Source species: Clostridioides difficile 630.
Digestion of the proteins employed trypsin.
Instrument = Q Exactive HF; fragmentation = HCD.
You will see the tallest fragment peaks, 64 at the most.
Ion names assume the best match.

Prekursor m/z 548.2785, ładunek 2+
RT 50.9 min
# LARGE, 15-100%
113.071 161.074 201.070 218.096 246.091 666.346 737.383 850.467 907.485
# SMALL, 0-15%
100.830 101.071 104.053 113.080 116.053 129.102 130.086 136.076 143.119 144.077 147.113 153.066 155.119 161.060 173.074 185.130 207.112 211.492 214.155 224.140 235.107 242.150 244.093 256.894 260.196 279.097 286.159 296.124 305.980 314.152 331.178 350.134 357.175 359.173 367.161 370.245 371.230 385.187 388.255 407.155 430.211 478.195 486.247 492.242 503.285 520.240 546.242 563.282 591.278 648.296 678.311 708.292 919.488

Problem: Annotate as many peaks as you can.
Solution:
mz,ion
101.07,Imm-Q
104.05,Imm-M
129.10,y1-H2O
130.09,y1-NH3
136.08,Imm-Y
147.11,y1
161.07,a1
185.13,int. IA
207.11,int. AY-CO
214.16,int. QI-CO
218.10,a2
235.11,int. AY
242.15,int. QI
244.09,int. DQ
246.09,b2
260.20,y2
279.10,int. YD
331.18,a3
350.13,int. AYD
357.18,int. DQI
359.17,b3
370.25,y3-H2O
371.23,y3-NH3
388.26,y3
407.16,int. YDQ
430.21,b4
478.20,int. AYDQ
503.29,y4
520.24,int. YDQI
666.35,y5
737.38,y6
850.47,y7
907.49,y8

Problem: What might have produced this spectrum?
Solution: [Carbamidomethyl]-MGIAYDQIK
Posterior probability: 85%
Not ruled out: none of these (15%)

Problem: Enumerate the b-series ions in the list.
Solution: b2, b3 and b4.

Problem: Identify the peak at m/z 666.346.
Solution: The identity of the m/z 666.346 peak is y5: the last 5 residues (YDQIK), charge 1+.